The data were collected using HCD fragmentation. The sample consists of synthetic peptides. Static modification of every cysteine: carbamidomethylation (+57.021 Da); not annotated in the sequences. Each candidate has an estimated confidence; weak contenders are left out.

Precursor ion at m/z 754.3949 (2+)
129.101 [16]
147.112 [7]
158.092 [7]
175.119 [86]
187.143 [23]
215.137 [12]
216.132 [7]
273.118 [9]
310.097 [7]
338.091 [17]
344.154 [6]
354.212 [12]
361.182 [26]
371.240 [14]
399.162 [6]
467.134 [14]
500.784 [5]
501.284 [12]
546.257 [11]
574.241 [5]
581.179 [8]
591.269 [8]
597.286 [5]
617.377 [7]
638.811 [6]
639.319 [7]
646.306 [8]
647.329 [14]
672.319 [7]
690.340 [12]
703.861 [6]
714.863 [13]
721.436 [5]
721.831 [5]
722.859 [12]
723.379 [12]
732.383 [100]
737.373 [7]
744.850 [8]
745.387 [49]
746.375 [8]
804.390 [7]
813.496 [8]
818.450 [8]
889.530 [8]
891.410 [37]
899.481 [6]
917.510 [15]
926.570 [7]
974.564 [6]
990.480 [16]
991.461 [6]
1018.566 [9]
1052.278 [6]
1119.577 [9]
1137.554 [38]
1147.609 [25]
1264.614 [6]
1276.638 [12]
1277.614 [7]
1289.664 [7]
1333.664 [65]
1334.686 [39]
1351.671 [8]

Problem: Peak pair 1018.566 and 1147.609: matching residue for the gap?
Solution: A difference of 129.043 is observed; it matches glutamate (E), residue mass 129.043.

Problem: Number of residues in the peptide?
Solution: Number of residues: 13.

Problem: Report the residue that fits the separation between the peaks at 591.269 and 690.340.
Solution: The peaks are 99.071 apart, matching valine (V) with residue mass 99.068.

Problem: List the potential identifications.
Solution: TLRFVSNVTEADR
Confidence in the match: 99%
Close rivals: none in contention

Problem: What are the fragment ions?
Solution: 175.119 -> y1, 361.182 -> y3, 591.269 -> y5, 690.340 -> y6, 804.390 -> y7, 891.410 -> y8, 990.480 -> y9, 1137.554 -> y10, 647.329 -> y11^2, 703.861 -> y12^2, 215.137 -> b2, 371.240 -> b3, 617.377 -> b5, 818.450 -> b7, 917.510 -> b8, 1018.566 -> b9, 1147.609 -> b10, 1333.664 -> b12, 158.092 -> y1-17, 273.118 -> y2-17, 344.154 -> y3-17, 574.241 -> y5-17, 672.319 -> y6-18, 1276.638 -> y11-17, 638.811 -> y11-17^2, 354.212 -> b3-17, 501.284 -> b4-17, 500.784 -> b9-18^2, 187.143 -> a2, 745.387 -> precursor-18^2, 639.319 -> y11-17^2 iso1

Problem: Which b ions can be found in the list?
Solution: b2, b3, b5, b7, b8, b9, b10 and b12.

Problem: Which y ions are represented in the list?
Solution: y1, y3, y5, y6, y7, y8, y9, y10, y11 and y12.

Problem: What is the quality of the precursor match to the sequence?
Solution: Since the calculated m/z is 754.3968, the error works out to -2.5 ppm.